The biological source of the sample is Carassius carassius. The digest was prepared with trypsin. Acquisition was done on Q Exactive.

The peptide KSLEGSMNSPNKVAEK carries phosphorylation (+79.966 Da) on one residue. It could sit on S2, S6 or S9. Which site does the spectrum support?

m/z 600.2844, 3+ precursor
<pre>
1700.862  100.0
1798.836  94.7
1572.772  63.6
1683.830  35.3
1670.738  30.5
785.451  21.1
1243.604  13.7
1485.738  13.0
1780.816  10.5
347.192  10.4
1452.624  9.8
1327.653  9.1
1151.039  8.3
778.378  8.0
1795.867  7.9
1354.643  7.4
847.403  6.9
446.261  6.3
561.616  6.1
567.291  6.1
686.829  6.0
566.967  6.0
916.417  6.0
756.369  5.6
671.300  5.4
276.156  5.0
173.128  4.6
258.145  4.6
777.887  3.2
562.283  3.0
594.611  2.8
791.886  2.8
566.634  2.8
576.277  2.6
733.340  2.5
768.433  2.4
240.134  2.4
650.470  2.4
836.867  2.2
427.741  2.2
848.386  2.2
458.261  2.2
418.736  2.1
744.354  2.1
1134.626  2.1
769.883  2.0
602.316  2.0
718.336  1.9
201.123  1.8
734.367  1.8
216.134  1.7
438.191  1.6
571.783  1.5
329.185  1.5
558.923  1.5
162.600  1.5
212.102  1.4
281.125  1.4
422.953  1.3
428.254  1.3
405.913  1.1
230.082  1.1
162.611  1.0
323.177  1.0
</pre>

The residue carrying it is S9: KSLEGSMNS[+79.9663]PNKVAEK. The site that agrees with b6 at 602.316 and b8 at 847.403 is S9 and not S6. Evidence: b4 at 458.261, y12^2 at 671.300 and b8 at 847.403. Fits S9. Does not fit S2.

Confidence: near certain
Ions assigned:
mz,ion
276.156,y2
347.192,y3
446.261,y4
785.451,y7
671.300,y12^2
1670.738,y15
216.134,b2
458.261,b4
258.145,b5^2
602.316,b6
847.403,b8
329.185,y3-H2O
428.254,y4-H2O
427.741,y8-H3PO4^2
1243.604,y12-H3PO4
1452.624,y13-H2O
686.829,y13-H3PO4^2
1485.738,y14-H3PO4
1572.772,y15-H3PO4
916.417,b9-H3PO4
777.887,b15-H3PO4^2
594.611,p-NH3^3
1798.836,p